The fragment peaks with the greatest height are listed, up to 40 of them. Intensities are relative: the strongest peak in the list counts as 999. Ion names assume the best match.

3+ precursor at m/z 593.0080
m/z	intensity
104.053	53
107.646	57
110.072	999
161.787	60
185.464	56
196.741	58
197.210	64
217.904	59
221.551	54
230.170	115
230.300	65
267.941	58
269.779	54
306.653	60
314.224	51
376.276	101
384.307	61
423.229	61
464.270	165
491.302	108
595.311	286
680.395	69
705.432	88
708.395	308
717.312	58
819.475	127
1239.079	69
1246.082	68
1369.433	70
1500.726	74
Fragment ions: 110.072 = immonium H, 708.395 = b4+, 595.311 = b3+, 464.270 = b2+, 819.475 = y5+, 230.170 = intact tag, 491.302 = y2+, 376.276 = y1+, 705.432 = y4+, 680.395 = a4+, 423.229 = b5++, 104.053 = immonium M
Rank 1: [+229.1629]-AYMLHINTLDK[+229.1629]
Confidence in the match: very high
Mods: a TMT 6/10/11-plex tag on the N-terminus and a TMT 6/10/11-plex tag on K11
Chemical formula: C75[13C]8H135N17[15N]2O21S
Matched intensity: 69%
Bonds covered: 8 of 10
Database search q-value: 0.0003
Taxon: Oryctolagus cuniculus

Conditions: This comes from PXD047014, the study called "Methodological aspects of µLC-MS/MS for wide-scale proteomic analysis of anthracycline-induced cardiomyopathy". organism=Oryctolagus cuniculus. Conditions of this sample: strain: New Zealand White; material: left ventricular myocardium; tmt channels: daunorubicin-treated and saline control, 3 animals each. enzyme=trypsin. The instrument was Q Exactive, and the fragmentation method was HCD.